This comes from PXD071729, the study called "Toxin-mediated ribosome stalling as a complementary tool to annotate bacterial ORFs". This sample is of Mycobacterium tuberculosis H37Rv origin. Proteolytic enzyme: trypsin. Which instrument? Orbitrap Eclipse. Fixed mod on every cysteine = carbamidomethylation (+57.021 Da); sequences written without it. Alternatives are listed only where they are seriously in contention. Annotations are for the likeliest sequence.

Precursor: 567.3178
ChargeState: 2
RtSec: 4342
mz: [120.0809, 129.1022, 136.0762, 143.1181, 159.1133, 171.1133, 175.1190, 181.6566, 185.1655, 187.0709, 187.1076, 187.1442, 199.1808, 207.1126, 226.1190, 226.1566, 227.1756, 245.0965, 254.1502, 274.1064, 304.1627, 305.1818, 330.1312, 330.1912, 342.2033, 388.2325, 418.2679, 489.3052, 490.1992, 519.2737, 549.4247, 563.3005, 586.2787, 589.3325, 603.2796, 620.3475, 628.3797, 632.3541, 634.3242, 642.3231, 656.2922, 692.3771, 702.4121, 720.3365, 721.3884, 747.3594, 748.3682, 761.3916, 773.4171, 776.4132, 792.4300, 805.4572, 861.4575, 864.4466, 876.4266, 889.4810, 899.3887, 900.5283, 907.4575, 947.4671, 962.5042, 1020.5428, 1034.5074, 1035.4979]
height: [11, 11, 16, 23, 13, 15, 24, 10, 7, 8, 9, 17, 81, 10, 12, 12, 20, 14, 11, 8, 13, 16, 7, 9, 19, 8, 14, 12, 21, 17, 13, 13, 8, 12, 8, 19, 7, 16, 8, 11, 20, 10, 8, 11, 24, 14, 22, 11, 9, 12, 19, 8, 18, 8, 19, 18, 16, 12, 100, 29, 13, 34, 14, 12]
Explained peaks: 305.1818 (y3 +ASK), 418.2679 (y4 +I), 489.3052 (y5 +A), 620.3475 (y6 +M), 721.3884 (y7 +T), 792.4300 (y8 +A), 907.4575 (y9 +D), 1020.5428 (y10 +L), 227.1756 (b2 +IL), 342.2033 (b3 +D), 129.1022 (y1-H2O), 199.1808 (a2)
Match: ILDATMAIASK
Match probability: 0.99
Monoisotopic mass: 1132.6162 Da; Error: +4.3 ppm; Backbone bonds with an ion: 8 of 10; Protein match: HTH-type transcriptional repressor KstR (kstR, P96856); Residues: 42-52; Precursor neutral mass: 1132.621 Da